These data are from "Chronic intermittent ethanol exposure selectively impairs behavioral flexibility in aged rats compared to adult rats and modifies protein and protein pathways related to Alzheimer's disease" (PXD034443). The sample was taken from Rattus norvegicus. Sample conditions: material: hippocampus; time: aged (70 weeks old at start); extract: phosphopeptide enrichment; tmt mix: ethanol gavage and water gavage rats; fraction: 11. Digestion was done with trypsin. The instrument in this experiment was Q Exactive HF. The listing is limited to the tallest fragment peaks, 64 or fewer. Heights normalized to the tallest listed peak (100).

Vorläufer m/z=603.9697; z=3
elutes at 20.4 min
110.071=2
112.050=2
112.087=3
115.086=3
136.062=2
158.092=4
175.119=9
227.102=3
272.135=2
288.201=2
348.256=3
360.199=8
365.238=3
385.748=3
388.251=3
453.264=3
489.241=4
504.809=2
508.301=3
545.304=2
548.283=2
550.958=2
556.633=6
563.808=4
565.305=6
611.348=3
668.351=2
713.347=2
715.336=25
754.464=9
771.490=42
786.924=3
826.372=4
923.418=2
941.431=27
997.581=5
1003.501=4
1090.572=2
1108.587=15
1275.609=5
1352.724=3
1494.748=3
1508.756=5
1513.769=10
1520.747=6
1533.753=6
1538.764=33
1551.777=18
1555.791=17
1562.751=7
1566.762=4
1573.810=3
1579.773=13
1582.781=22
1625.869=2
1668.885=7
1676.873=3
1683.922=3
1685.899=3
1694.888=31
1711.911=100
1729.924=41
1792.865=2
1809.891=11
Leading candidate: (tmtpro)-RRAT(ph)PEPEEAGGR
Probability correct: 0.90
Other candidates: -
Monoisotopic mass: 1808.8855 Da | Share of listed intensity explained: 26% | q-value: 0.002 | Precursor neutral mass: 1808.887 Da | Order not fixed by the main ion series: R1-T4, P5-E6, P7-E8, A10-G12
Assignments: 771.490 b4-H3PO4, 941.431 y9, 715.336 y7, 1809.891 p, 175.119 y1, 360.199 y4, 997.581 b6-H3PO4, 158.092 y1-NH3, 489.241 y5, 826.372 y8-H2O, 112.087 imm R-NH3, 1352.724 b9-H3PO4, 548.283 b6 2+, 923.418 y9-H2O, 272.135 y3-NH3